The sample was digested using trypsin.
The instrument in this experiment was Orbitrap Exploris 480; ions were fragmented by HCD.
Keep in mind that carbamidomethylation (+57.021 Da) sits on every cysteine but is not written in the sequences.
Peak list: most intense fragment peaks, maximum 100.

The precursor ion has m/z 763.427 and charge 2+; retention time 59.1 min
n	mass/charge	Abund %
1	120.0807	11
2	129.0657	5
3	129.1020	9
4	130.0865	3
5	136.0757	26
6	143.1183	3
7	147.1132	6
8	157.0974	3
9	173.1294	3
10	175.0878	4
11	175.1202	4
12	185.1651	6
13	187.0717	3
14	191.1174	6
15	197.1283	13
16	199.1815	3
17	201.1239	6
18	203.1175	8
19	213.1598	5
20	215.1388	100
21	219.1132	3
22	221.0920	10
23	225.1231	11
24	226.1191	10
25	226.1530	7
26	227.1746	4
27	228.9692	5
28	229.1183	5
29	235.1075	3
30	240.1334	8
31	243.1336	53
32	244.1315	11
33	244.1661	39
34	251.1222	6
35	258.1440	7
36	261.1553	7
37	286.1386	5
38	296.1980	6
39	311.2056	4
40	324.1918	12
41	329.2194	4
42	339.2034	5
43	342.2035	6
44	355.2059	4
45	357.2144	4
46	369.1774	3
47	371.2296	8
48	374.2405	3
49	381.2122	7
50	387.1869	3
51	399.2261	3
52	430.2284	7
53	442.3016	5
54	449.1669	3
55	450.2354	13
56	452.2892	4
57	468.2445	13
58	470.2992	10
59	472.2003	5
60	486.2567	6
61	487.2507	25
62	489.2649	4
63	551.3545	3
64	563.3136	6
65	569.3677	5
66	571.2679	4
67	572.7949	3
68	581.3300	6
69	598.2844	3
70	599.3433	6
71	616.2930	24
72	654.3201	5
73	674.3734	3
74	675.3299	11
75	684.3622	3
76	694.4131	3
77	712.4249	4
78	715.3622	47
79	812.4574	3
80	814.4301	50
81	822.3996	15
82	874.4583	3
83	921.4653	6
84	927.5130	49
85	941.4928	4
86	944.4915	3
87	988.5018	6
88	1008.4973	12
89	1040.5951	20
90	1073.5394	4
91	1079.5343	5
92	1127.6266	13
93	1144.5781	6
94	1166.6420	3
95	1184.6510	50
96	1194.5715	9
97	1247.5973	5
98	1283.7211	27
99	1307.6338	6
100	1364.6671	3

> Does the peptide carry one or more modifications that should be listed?
Nope.

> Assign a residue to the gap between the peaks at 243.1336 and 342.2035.
The gap equals 99.0699 and corresponds to valine (V), which has a residue mass of 99.0684.

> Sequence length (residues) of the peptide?
It has 15 residues.

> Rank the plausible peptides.
EIVGSLLVVEGGEPK 99%

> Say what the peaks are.
y1-H2O+: 129.10
y1-NH3+: 130.09
y1+: 147.11
VG internal: 157.10
SL-CO internal: 173.13
IV-CO internal: 185.17
EG internal: 187.07
LL-CO internal: 199.18
SL internal: 201.12
IV internal: 213.16
a2+: 215.14
b2-H2O+: 225.12
VGS-H2O internal: 226.12
y2-H2O+: 226.15
LL internal: 227.17
VE internal: 229.12
GSL-H2O internal: 240.13
b2+: 243.13
VGS internal: 244.13
y2+: 244.17
GSL internal: 258.14
VEG internal: 286.14
b3-H2O+: 324.19
b3+: 342.20
IVGS internal: 357.21
a4+: 371.23
b4-H2O+: 381.21
b4+: 399.23
y4+: 430.23
b5-H2O+: 468.24
b5+: 486.26
y5+: 487.25
b6-H2O+: 581.33
y6-H2O+: 598.28
b6+: 599.34
y6+: 616.29
b7-H2O+: 694.41
b7+: 712.42
y7+: 715.36
y8+: 814.43
y9+: 927.51
y10+: 1040.60
y11+: 1127.63
y12-H2O+: 1166.64
y12+: 1184.65
y13+: 1283.72
Another precursor seems to contribute: YGLDASVFGEDINK, 2+, precursor 764.37. Ions: b2+ 221.09, y2+ 261.16, y3+ 374.24, y4+ 489.26, y6+ 675.33, y7+ 822.40, y8+ 921.47, y9+ 1008.50, y10+ 1079.53, y11+ 1194.57, y13+ 1364.67